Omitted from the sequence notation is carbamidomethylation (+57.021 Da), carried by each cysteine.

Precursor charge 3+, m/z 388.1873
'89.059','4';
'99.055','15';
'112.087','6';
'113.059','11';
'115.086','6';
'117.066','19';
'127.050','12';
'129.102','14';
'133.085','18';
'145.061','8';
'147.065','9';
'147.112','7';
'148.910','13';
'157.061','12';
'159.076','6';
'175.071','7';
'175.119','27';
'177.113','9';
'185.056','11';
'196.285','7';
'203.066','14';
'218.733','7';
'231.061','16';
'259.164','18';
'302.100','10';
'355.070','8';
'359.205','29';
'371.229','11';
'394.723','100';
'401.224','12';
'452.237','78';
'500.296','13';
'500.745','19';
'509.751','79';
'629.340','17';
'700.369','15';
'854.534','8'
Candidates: {"GSDDAAEVSRR": 0.99}
Chemical formula: C44H75N17O20; Explained intensity: 76%; Bond coverage: 6 of 10; Measured neutral mass: 1161.540 Da; Stretches of unproven order: G1-S2, A6-E7, V8-R10
Labelled peaks:
112.09 → imm(R-NH3)
117.07 → a2
127.05 → b2-H2O
145.06 → b2
175.07 → internal SD-CO
175.12 → y1
185.06 → internal SD-H2O
203.07 → internal SD
231.06 → internal DD
259.16 → y4++
302.10 → internal DDA
359.21 → y6++
394.72 → y7++
401.22 → y3-NH3
452.24 → y8++
500.30 → y4-NH3
500.75 → y9-H2O++
509.75 → y9++
629.34 → y5-NH3
700.37 → y6-NH3

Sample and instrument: The sample analysed here came from Toxoplasma gondii ME49. Sample conditions: strain: ME49; extract: in-gel tryptic digest. The peptides result from digestion with trypsin. Instrument used: Orbitrap Eclipse.